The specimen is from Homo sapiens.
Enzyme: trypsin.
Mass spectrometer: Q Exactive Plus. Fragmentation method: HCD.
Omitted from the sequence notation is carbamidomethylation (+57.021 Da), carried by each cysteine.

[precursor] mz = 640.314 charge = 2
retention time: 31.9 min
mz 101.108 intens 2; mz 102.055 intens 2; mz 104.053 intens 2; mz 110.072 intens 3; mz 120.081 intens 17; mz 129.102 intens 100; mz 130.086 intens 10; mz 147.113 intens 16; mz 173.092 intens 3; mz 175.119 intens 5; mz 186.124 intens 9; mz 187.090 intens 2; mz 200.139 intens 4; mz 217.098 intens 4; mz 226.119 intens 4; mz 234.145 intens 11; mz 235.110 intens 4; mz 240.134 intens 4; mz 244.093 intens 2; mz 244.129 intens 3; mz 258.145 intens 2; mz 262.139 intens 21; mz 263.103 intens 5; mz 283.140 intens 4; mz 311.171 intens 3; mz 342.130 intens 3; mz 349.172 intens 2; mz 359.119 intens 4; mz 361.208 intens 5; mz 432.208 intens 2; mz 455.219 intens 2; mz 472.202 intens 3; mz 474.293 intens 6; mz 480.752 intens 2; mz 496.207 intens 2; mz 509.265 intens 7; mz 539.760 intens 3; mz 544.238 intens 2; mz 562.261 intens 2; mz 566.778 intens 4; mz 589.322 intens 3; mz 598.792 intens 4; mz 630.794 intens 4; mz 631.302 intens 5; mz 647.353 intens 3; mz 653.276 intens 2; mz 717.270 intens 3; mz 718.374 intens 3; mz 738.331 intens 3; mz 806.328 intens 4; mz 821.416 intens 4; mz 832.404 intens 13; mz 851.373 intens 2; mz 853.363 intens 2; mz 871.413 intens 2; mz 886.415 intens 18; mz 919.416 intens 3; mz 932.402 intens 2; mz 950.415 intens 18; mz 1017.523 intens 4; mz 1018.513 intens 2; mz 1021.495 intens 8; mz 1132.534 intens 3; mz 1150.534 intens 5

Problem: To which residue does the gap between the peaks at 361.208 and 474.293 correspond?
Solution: The gap comes to 113.085. The residue that fits is leucine or isoleucine (L/I), residue mass 113.084.

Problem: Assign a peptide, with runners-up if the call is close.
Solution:
* FDGKNEDLVDK (confident)

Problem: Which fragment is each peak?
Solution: 101.108 -> K immonium, 102.055 -> E immonium, 120.081 -> F immonium, 129.102 -> y1-18, 130.086 -> y1-17, 147.113 -> y1, 235.110 -> a2, 244.129 -> y2-18, 262.139 -> y2, 263.103 -> b2, 359.119 -> int(NED), 361.208 -> y3, 472.202 -> int(NEDL), 474.293 -> y4, 480.752 -> y8^2, 509.265 -> y9^2, 562.261 -> b5, 566.778 -> y10^2, 589.322 -> y5, 631.302 -> precursor-18^2, 806.328 -> b7, 832.404 -> y7, 919.416 -> b8, 1017.523 -> y9
Apparently also in the isolation window: KEAESSPFVER/2 at m/z 639.82, with 175.119 -> y1, 258.145 -> b2, 647.353 -> y5, 821.416 -> y7, 1021.495 -> y9, 1150.534 -> y10